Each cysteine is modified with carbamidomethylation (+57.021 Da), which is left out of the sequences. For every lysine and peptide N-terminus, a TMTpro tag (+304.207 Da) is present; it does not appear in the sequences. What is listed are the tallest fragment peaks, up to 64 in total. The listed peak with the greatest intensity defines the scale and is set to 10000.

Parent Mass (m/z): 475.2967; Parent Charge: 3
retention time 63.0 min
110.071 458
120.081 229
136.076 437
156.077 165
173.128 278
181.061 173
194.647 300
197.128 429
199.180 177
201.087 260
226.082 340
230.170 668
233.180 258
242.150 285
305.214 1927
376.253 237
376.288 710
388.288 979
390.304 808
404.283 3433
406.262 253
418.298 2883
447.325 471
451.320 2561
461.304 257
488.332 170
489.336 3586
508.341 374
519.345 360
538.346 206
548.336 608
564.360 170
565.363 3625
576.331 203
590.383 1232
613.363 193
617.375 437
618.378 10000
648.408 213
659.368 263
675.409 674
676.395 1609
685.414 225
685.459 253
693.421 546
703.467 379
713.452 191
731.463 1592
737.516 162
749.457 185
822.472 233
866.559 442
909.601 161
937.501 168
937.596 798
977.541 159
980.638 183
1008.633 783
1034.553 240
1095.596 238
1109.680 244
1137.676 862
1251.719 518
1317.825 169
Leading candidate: IAELQNK - 99%
Mods: only the fixed ones | Molecular formula: C51[13C]14H112N12[15N]4O18 | Calculated monoisotopic mass: 1422.8692 Da | Matched intensity: 63% | Bond coverage: 6 of 6 | Protein's organism: Rattus norvegicus
Fragment assignments:
internal-AE 201.087
internal-LQ 242.150
cleaved tag 305.214
a1 390.304
b1 418.298
y1 451.320
b2 489.336
y2-NH3 548.336
y2 565.363
a3 590.383
b3 618.378
y3-H2O 675.409
y3-NH3 676.395
y3 693.421
a4 703.467
b4-H2O 713.452
b4 731.463

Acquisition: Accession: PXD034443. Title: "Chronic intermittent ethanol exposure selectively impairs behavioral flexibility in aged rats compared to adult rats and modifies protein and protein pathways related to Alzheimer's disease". The sample was obtained from Rattus norvegicus. Conditions of this sample: material: hippocampus; time: young adult (8 weeks old at start); tmt mix: ethanol gavage and water gavage rats; fraction: 7. The proteins underwent trypsin digestion. MS/MS acquired on Q Exactive HF.